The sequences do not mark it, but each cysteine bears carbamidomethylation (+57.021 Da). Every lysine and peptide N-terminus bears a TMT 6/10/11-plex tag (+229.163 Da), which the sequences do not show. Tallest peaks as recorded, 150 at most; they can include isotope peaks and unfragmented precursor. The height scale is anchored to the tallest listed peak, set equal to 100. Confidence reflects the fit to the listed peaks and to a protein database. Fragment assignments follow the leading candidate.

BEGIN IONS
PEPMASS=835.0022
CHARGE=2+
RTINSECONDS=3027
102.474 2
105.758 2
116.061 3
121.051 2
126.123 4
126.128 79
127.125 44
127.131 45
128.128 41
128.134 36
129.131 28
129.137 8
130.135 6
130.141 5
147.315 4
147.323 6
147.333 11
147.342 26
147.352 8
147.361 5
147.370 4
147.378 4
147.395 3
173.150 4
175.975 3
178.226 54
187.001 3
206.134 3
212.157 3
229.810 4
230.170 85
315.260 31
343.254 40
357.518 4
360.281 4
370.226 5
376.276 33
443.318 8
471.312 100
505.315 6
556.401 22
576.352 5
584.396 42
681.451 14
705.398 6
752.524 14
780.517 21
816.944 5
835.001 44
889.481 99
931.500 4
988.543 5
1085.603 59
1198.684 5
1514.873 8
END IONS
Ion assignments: 376.276 [y1 +K], 505.315 [y2 +E], 576.352 [y3 +A], 705.398 [y4 +E], 889.481 [y6 +PS], 988.543 [y7 +V], 1085.603 [y8 +P], 1198.684 [y9 +L], 343.254 [b1 +I], 471.312 [b2 +Q], 584.396 [b3 +L], 681.451 [b4 +P], 780.517 [b5 +V], 315.260 [a1], 443.318 [a2], 556.401 [a3], 752.524 [a5], 835.001 [parent++], 230.170 [cleaved tag], 126.123 [reporter ion], 126.128 [reporter ion], 127.125 [reporter ion], 127.131 [reporter ion], 128.128 [reporter ion], 128.134 [reporter ion], 129.131 [reporter ion], 129.137 [reporter ion], 130.135 [reporter ion], 130.141 [reporter ion]
Possible peptides:
#1 IQLPVPSEAEK, probability 99%
Mods: only the fixed ones; Chemical formula: C70[13C]8H131N15[15N]2O22; Error: +2.1 ppm; Matched intensity: 83%; Backbone bonds with an ion: 9 of 10; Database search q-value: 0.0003; From protein: C-type lectin domain containing 16A (Clec16a, A0A8I5ZW56); Position in protein: 520-530; Taxon: Rattus norvegicus; Neutral mass: 1667.990 Da; Residues whose order the peaks leave open: P6-S7

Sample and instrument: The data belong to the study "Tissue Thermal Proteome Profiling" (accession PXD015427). The specimen is from Rattus norvegicus. The protease here was trypsin. The instrument was Q Exactive, and the fragmentation method was HCD.